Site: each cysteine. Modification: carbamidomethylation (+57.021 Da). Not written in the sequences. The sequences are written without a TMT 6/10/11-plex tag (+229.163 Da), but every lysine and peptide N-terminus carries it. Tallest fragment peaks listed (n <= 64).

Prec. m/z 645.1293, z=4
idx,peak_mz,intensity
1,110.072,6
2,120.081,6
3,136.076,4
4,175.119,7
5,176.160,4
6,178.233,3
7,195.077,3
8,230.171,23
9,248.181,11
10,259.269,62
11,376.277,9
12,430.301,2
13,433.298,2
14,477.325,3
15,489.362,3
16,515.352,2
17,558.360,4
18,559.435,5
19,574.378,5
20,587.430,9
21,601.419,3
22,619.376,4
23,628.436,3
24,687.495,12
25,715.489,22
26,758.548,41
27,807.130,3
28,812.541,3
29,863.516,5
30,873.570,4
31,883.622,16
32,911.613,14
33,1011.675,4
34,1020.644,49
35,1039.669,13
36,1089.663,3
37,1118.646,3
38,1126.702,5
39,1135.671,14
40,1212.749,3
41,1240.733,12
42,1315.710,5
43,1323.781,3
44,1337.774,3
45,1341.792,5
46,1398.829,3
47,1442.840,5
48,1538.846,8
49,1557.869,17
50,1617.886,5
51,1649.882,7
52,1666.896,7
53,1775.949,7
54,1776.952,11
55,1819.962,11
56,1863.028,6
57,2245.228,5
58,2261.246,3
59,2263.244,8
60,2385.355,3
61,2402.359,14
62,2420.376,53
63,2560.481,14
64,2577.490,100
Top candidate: KQPVQSNTTN[Deamidated]FDILKR (confident, 99%)
Mods: deamidation on N10 | Elemental formula: C106[13C]12H196N27[15N]3O33 | Cleavages seen: 13 of 15 | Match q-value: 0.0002 | From protein: Cell cycle protein GpsB (gpsB, P0CI74) | Position in protein: 68-83 | Organism: Bacillus subtilis | Measured neutral mass: 2576.488 Da | Residues whose order the peaks leave open: I13-K15
Peak annotations: y1 = 175.119 | y4 = 758.548 | y5 = 873.570 | y6 = 1020.644 | y7 = 1135.671 | y9 = 1337.774 | y11 = 1538.846 | y12 = 1666.896 | y14 = 1863.028 | b1 = 587.430 | b2 = 715.489 | b3 = 812.541 | b4 = 911.613 | b5 = 1039.669 | b6 = 1126.702 | b8 = 1341.792 | b9 = 1442.840 | b10 = 1557.869 | b12 = 1819.962 | y2-NH3 = 515.352 | y3-NH3 = 628.436 | y7-NH3 = 1118.646 | y12-NH3 = 1649.882 | b8-H2O = 1323.781 | a1 = 559.435 | a2 = 687.495 | a5 = 1011.675 | precursor = 2577.490 | imm F = 120.081 | whole tag = 230.171

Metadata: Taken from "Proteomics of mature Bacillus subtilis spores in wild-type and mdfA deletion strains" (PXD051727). Organism: Bacillus subtilis PY79. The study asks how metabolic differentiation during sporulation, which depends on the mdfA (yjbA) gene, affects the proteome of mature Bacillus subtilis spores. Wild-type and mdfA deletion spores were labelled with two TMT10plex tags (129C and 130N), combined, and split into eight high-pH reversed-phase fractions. Experimental condition: strain: PY79; material: mature spores; extract: high pH reversed-phase peptide fraction; fraction: 6. Proteins were cut into peptides with trypsin. Spectra were acquired on Orbitrap Fusion.